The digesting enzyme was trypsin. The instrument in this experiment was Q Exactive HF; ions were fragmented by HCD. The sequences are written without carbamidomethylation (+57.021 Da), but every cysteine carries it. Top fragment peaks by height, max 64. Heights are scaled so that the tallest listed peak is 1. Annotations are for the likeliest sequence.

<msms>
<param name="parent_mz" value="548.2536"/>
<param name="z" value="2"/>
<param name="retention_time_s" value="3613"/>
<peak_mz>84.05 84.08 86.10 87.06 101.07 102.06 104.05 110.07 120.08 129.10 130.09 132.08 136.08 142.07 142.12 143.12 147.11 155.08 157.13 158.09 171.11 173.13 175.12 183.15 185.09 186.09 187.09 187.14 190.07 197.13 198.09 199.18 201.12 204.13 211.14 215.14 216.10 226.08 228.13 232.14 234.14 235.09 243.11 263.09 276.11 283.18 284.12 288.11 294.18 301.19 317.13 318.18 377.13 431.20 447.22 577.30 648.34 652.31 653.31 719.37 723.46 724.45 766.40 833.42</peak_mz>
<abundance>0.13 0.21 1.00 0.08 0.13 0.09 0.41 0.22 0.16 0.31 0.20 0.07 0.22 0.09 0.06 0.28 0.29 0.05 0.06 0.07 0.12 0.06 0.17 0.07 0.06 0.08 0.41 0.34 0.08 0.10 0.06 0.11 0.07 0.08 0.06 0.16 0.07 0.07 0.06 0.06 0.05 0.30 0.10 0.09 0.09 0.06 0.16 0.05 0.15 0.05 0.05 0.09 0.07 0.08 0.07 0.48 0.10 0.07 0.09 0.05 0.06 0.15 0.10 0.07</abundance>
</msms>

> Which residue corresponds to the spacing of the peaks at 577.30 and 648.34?
Taking the difference yields 71.04, in agreement with alanine (A), residue mass 71.04.

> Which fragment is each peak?
147.11 y1 +K, 294.18 y2 +F, 577.30 y5 +PGE, 648.34 y6 +A, 719.37 y7 +A, 833.42 y8 +N, 263.09 b2 +MM, 377.13 b3 +N, 129.10 y1-H2O, 130.09 y1-NH3, 235.09 a2, 284.12 internal-PGE, 317.13 internal-MNA, 431.20 internal-PGEF, 84.05 E-H2O immonium, 84.08 K-NH3 immonium, 87.06 N immonium, 102.06 E immonium, 104.05 M immonium, 120.08 F immonium

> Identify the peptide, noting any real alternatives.
  MMNAAPGEFK 0.99

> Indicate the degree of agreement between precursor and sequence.
We calculate m/z 548.2517, so the error is +3.4 ppm.

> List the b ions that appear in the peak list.
b2 and b3.